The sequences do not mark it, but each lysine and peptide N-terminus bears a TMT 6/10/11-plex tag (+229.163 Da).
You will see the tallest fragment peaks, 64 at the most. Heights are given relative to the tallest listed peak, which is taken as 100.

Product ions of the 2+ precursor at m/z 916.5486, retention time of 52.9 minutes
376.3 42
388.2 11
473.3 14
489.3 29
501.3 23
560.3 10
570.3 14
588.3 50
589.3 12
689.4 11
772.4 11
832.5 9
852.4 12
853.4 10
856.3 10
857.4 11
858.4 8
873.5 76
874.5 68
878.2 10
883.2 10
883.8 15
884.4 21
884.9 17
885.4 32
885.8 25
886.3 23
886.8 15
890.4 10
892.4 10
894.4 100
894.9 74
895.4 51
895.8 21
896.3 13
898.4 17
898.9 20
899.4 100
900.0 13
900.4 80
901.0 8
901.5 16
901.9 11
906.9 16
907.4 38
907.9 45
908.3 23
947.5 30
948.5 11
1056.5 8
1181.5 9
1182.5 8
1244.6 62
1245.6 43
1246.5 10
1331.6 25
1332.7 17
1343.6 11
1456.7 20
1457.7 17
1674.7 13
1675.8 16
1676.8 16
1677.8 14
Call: GTLSPSLGNSSILK
ID confidence: 0.99
Lower-ranked matches: none close
Elemental formula: C75[13C]8H144N18[15N]2O25
Calculated monoisotopic mass: 1831.0821 Da
Precursor mass error: +0.3 ppm
Intensity explained: 40%
Bond coverage: 10 of 13
Protein's organism: Homo sapiens
Neutral mass: 1831.083 Da
Peptide ends: one end was not made by the enzyme
Residues whose order the peaks leave open: G1-T2, P5-S6, S11-I12
Ions assigned: y6-NH3 873.5 | y10 1244.6 | b4 588.3 | precursor-H2O 2+ 907.9 | y10 isotope 1245.6 | y1 376.3 | b7 885.4 | y7 947.5 | y2 489.3 | y11 1331.6 | b3 501.3 | b13 1456.7 | y11 isotope 1332.7 | b13 isotope 1457.7 | b4-H2O 570.3 | a3 473.3 | b4 isotope 589.3 | b12 1343.6 | y4 689.4 | y7 isotope 948.5 | b2 388.2 | b6 772.4 | a4 560.3 | y6 890.4 | b9 1056.5

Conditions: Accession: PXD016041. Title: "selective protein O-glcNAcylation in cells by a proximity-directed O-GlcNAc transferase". The specimen is from Homo sapiens. Digestion was done with trypsin. Peptides were fragmented with CID and the spectra were recorded on LTQ Orbitrap. Fragments were measured at unit resolution, so match them within 0.5 m/z.